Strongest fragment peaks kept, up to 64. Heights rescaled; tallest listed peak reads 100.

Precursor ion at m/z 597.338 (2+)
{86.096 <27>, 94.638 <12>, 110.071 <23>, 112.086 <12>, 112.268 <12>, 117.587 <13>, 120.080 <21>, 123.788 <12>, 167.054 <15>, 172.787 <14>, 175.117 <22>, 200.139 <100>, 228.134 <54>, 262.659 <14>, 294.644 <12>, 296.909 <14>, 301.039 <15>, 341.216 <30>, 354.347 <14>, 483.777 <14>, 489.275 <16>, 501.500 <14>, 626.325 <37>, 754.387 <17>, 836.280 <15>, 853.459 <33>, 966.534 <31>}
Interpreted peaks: 175.117 (y1) | 489.275 (y5) | 626.325 (y6) | 754.387 (y7) | 853.459 (y8) | 966.534 (y9) | 483.777 (y9 2+) | 228.134 (b2) | 341.216 (b3) | 200.139 (a2) | 86.096 (L/I immonium) | 110.071 (H immonium) | 112.086 (R-NH3 immonium)
First choice: NILVQHGVTGR, probability 0.99
Modifications: none
Formula: C51H88N18O15
Calculated mass: 1192.6677 Da
Share of listed intensity explained: 68%
Bond coverage: 6 of 10
Source protein: site-specific DNA-methyltransferase (adenine-specific) (NITMOv2_1966, A0A0K2GBQ7)
Position in protein: 120-130
Order not shown by the fragments: N1-I2, G7-G10

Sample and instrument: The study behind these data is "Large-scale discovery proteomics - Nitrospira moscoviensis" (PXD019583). Derived from Nitrospira moscoviensis. The peptides come from proteins digested with trypsin. Spectra were acquired on Q Exactive.